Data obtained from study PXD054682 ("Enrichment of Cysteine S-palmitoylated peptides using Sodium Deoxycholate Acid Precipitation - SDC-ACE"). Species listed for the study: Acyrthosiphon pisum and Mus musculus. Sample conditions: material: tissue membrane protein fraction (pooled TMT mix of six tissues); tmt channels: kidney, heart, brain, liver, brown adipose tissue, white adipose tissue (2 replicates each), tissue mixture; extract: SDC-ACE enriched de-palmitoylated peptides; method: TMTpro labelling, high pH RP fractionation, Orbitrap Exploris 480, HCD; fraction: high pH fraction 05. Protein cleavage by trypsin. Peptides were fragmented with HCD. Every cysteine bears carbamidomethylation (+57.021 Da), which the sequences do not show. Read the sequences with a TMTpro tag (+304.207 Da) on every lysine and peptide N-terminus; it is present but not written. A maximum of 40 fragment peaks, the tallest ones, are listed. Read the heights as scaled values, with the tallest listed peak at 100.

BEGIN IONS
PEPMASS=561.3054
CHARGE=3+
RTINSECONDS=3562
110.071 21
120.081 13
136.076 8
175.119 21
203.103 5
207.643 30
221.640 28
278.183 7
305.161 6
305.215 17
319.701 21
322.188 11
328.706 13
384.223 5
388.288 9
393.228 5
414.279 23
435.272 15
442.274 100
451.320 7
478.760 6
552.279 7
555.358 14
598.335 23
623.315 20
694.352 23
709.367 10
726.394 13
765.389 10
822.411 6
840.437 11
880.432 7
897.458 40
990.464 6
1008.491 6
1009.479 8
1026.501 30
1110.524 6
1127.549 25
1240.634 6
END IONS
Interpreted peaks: y1 +R at 175.119, y2 +F at 322.188, y3 +L at 435.272, y4 +Y at 598.335, y5 +Q at 726.394, y6 +N at 840.437, y7 +G at 897.458, y8 +E at 1026.501, y9 +T at 1127.549, y10 +L at 1240.634, b1 +H at 442.274, b1^2+ at 221.640, b2 +L at 555.358, b2^2+ at 278.183, b3^2+ +T at 328.706, b4^2+ +E at 393.228, b6^2+ +GN at 478.760, y2-NH3 at 305.161, y5-NH3 at 709.367, y7-NH3 at 880.432, y8-H2O at 1008.491, y8-NH3 at 1009.479, y9-NH3 at 1110.524, b3-H2O^2+ at 319.701, b4-H2O^2+ at 384.223, a1 at 414.279, internal-QYLF at 552.279, imm. H at 110.071, imm. F at 120.081, imm. Y at 136.076, whole tag at 305.215
Hits:
- HLTEGNQYLFR [secure]
Calculated monoisotopic mass: 1680.8908 Da
Cleavages seen: 10 of 10
Protein's organism: Mus musculus
Order not fixed by the main ion series: none